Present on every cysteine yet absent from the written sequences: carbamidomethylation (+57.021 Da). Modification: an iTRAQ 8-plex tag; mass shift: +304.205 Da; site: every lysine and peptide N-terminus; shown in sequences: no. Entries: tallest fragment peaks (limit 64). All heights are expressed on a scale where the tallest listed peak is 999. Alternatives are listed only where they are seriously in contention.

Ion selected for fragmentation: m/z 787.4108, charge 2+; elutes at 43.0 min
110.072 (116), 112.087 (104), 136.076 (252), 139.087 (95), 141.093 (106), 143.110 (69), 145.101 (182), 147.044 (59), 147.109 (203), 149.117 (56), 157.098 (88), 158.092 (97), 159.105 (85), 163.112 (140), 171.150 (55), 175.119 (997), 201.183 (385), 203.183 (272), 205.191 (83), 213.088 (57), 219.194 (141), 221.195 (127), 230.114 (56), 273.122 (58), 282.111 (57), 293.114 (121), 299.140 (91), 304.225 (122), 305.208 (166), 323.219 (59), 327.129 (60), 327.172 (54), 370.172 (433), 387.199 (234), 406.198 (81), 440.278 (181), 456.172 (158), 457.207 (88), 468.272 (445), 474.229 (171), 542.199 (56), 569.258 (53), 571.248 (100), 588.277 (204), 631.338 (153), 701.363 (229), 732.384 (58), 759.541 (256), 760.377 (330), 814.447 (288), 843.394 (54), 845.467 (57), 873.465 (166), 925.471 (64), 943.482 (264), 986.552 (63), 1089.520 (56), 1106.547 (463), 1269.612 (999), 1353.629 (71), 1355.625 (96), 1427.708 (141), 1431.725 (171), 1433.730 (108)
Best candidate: YYEILNSPDR (confidence 99%)
Mods: only the fixed ones
Chemical formula: C64[13C]7H108N17[15N]O22
Share of listed intensity explained: 53%
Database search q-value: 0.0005
Measured neutral mass: 1572.807 Da
Specificity: one end was not made by the enzyme
Residues whose order the peaks leave open: P8-D9
Labelled peaks: imm(R-NH3) = 112.087 | imm(Y) = 136.076 | y1-NH3+ = 158.092 | y1+ = 175.119 | internal-PD = 213.088 | y2-NH3+ = 273.122 | internal-YE = 293.114 | y3-NH3+ = 370.172 | y3+ = 387.199 | internal-YEI = 406.198 | a1+ = 440.278 | y4-NH3+ = 457.207 | b1+ = 468.272 | y4+ = 474.229 | y5-NH3+ = 571.248 | y5+ = 588.277 | b2+ = 631.338 | y6+ = 701.363 | a3+ = 732.384 | b3+ = 760.377 | y7+ = 814.447 | a4+ = 845.467 | b4+ = 873.465 | y8-H2O+ = 925.471 | y8+ = 943.482 | b5+ = 986.552 | y9-NH3+ = 1089.520 | y9+ = 1106.547

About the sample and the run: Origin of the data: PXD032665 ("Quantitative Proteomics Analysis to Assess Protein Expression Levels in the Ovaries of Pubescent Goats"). Species sampled: Capra hircus. The sample: strain: Anhui white goat; material: ovary; itraq mix: prepubertal and pubertal ovaries. Proteolysis was carried out with trypsin. Recorded on Q Exactive HF.